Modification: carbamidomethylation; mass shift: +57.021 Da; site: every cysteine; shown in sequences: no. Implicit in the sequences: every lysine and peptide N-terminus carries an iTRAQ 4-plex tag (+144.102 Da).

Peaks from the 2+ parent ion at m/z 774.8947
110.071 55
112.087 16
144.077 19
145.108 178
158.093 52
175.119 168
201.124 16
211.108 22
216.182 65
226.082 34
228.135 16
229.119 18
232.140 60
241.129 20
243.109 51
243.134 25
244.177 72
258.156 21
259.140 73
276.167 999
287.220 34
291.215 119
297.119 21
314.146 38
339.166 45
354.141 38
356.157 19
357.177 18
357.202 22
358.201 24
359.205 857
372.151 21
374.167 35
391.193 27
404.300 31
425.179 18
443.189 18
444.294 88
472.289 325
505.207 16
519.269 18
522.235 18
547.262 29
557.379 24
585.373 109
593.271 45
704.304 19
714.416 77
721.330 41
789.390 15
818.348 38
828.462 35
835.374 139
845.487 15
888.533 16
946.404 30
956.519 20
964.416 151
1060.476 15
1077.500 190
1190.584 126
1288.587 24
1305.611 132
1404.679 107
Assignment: VDILENQAMDTR (99%)
Calculated mass: 1547.7735 Da; Mass error: +0.8 ppm; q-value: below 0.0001; Protein match: Glutathione S-transferase Mu 2 (Gstm2, P15626); Protein positions: 97-108; Organism: Mus musculus; Precursor neutral mass: 1547.775 Da
Fragment annotation: y2 276.17 | b2 359.21 | b3 472.29 | y9 1077.50 | cleaved tag 145.11 | y1 175.12 | y8 964.42 | y7 835.37 | y11 1305.61 | y10 1190.58 | b4 585.37 | a3 444.29 | b5 714.42 | y2-NH3 259.14 | b1 244.18 | a1 216.18 | y1-NH3 158.09 | int. NQ 243.11 | y5 593.27 | int. LEN-H2O 339.17 | y6 721.33 | int. ENQ-H2O 354.14 | int. NQA 314.15 | y7-NH3 818.35 | b6 828.46 | y3-NH3 374.17 | y8-H2O 946.40 | y3 391.19 | int. LE 243.13 | y11-NH3 1288.59 | a4 557.38 | y2-H2O 258.16 | int. ENQ 372.15 | b7 956.52 | y6-NH3 704.30 | int. ENQA 443.19 | y4 522.24 | int. LEN 357.18 | int. DI 229.12 | y4-NH3 505.21 | imm R-NH3 112.09 | int. DI-CO 201.12 | y9-NH3 1060.48

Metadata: The specimen is from Mus musculus. Recorded for this sample: material: sperm; itraq mix: Cmtm4 knockout and wild type. Proteins were digested with trypsin. Mass spectrometer: Q Exactive.